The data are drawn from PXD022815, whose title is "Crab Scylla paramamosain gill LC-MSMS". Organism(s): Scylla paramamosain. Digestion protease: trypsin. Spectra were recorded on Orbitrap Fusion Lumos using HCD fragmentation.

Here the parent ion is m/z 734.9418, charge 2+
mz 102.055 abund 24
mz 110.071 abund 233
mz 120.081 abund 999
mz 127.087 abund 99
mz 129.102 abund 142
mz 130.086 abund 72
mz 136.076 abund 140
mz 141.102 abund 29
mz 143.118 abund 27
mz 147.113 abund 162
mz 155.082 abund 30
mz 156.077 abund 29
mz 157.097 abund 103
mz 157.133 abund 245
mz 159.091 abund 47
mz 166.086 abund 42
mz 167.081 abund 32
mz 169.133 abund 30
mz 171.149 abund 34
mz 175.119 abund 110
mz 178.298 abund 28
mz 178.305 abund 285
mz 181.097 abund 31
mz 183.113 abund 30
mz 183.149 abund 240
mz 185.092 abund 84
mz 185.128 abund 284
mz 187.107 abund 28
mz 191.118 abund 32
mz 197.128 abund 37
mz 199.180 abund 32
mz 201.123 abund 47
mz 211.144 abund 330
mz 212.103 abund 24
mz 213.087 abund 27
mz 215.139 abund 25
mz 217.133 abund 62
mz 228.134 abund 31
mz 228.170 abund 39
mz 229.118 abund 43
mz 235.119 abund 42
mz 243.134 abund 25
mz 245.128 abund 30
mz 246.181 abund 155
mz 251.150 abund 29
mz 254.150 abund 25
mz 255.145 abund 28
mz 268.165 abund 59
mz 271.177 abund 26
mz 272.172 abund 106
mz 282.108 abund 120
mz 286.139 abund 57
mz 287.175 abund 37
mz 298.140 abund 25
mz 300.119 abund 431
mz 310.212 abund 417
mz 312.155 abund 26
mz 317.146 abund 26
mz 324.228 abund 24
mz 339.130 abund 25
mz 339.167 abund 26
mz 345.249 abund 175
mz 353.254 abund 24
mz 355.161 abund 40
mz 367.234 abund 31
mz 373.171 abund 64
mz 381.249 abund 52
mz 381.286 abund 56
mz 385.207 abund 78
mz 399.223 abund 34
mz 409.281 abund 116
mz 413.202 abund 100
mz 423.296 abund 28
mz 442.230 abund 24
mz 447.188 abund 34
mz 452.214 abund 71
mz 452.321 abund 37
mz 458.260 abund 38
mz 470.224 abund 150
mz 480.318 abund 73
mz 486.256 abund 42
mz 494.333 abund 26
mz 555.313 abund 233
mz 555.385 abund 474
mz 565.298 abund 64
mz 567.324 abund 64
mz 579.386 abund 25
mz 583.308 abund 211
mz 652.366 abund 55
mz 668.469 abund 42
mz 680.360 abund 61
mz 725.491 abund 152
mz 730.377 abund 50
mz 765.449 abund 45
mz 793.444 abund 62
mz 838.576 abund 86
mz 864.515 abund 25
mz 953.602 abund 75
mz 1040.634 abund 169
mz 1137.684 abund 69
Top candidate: LAFPSDLGLPIVVK
Conf.: firm
Close rivals: nothing close
Mods: none
Elemental formula: C71H117N15O18
Error: -0.7 ppm
Matched intensity: 56%
Bond coverage: 11 of 13
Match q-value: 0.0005
Neutral mass: 1467.869 Da
Order not shown by the fragments: L1-A2, P10-I11
Fragment assignments: 147.113 y1+, 246.181 y2+, 345.249 y3+, 555.385 y5+, 668.469 y6+, 725.491 y7+, 838.576 y8+, 953.602 y9+, 1040.634 y10+, 1137.684 y11+, 185.128 b2+, 129.102 y1-H2O+, 130.086 y1-NH3+, 228.170 y2-H2O+, 157.133 a2+, 268.165 internal GLP, 282.108 internal PSD-H2O, 286.139 internal DLG, 300.119 internal PSD, 310.212 internal PIV, 324.228 internal LPI, 373.171 internal SDLG, 381.249 internal LGLP, 399.223 internal DLGL, 409.281 internal PIVV, 413.202 internal PSDL, 423.296 internal LPIV, 447.188 internal FPSD, 470.224 internal PSDLG, 583.308 internal PSDLGL, 120.081 Imm-F